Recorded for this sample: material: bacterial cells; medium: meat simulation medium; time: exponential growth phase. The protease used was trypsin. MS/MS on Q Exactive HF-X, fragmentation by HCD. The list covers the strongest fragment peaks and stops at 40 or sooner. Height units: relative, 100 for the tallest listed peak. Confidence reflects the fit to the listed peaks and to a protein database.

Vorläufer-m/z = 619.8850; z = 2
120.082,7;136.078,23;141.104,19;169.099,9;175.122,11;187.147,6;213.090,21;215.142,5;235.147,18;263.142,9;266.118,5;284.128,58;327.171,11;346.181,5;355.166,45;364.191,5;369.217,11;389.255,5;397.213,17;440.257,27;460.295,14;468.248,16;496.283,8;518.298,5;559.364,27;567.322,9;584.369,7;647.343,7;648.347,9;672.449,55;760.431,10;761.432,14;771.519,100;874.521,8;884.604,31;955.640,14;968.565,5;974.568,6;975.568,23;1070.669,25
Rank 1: APDAIVIVATIR, 99%
PTMs: none
Share of listed intensity explained: 77%
Bond coverage: 10 of 11
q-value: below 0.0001
From protein: Formate--tetrahydrofolate ligase (fhs, A0A7Z8CX79)
Species: Carnobacterium divergens
Measured neutral mass: 1237.755 Da
Peaks accounted for:
771.52 y7
284.13 b3
672.45 y6
355.17 b4
884.60 y8
440.26 a5
559.36 y5
1070.67 y10
213.09 internal PD
141.10 a2
397.21 internal PDAI
468.25 b5
955.64 y9
460.30 y4
327.17 a4
175.12 y1
169.10 b2
567.32 b6
496.28 internal PDAIV
584.37 y11 2+
187.15 internal TI-CO
215.14 internal TI
266.12 b3-H2O
389.26 y3
Probable co-eluting peptide: VYTLLELTER/2 at m/z 618.85, with b2 263.14, b3 364.19, y4 518.30, y5 647.34, y6 760.43, y8 974.57